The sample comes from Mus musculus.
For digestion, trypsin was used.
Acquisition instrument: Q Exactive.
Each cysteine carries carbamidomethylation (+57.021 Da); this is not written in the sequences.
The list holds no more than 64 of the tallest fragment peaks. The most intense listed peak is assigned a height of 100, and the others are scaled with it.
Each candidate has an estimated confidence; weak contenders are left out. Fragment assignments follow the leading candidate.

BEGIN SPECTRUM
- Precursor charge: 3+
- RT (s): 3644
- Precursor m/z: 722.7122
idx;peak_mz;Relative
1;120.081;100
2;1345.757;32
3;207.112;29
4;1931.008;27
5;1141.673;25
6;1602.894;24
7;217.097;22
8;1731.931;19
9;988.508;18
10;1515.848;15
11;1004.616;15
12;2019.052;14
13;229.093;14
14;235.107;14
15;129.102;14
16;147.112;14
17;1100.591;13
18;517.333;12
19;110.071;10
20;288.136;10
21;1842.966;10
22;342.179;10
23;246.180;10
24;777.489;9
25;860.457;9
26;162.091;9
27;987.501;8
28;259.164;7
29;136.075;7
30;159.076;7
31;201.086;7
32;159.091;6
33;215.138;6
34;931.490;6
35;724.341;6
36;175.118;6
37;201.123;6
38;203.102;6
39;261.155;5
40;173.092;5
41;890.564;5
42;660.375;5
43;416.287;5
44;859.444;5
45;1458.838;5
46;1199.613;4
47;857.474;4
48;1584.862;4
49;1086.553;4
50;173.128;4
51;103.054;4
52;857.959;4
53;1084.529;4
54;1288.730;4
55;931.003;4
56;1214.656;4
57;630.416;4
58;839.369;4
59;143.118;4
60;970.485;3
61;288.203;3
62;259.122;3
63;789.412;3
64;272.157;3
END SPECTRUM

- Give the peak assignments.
  147.112 (y1), 246.180 (y2), 416.287 (y4), 517.333 (y5), 630.416 (y6), 777.489 (y7), 890.564 (y8), 1004.616 (y9), 1141.673 (y10), 1288.730 (y11), 1345.757 (y12), 1458.838 (y13), 1515.848 (y14), 1602.894 (y15), 1731.931 (y16), 931.003 (y17++), 2019.052 (y19), 235.107 (b2), 129.102 (y1-H2O), 1584.862 (y15-H2O), 857.474 (y16-H2O++), 857.959 (y16-NH3++), 1842.966 (y17-H2O), 217.097 (b2-H2O), 288.136 (b3-H2O), 207.112 (a2), 159.076 (SA internal), 173.092 (AE-CO internal), 201.086 (AE internal), 215.138 (IT internal), 272.157 (ITG internal), 110.071 (immonium H), 120.081 (immonium F)

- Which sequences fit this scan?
  FSAEESGIGFHNLFITGLVK
ID confidence: 99%

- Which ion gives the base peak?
  m/z 120.081 is labelled immonium F, which refers to the immonium ion of phenylalanine.